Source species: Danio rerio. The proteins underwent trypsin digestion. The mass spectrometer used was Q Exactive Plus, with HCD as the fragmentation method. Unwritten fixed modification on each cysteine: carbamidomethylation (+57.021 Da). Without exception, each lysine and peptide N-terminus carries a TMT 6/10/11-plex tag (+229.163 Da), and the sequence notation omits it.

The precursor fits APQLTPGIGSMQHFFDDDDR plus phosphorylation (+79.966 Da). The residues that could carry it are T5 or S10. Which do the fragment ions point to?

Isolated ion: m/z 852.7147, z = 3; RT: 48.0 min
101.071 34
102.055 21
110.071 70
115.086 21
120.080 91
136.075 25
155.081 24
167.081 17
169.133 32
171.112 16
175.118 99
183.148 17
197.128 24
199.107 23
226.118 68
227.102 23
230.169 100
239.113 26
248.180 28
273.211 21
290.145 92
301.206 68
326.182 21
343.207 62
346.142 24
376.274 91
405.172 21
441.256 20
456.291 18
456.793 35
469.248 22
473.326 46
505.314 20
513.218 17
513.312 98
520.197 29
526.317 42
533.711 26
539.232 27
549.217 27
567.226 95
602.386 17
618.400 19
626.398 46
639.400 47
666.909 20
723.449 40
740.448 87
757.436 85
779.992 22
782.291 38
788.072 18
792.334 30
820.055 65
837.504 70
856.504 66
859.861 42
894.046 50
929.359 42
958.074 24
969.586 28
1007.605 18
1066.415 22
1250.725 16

Site assignment: S10 (APQLTPGIGS(ph)MQHFFDDDDR). b5 at 740.448, b6 at 837.504 and b8 at 1007.605 can be explained by S10 but not by T5.

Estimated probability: 90%
Annotated peaks: 230.17 tag ion, 175.12 y1, 290.15 y2, 120.08 F immonium, 740.45 b5, 837.50 b6, 110.07 H immonium, 301.21 b1, 820.06 p-98^3, 639.40 b4, 859.86 y15-98^2, 526.32 b3, 929.36 y7, 782.29 y6, 101.07 Q immonium, 520.20 y4, 533.71 y8^2, 1066.42 y8, 405.17 y3, 273.21 a1, 1007.61 b8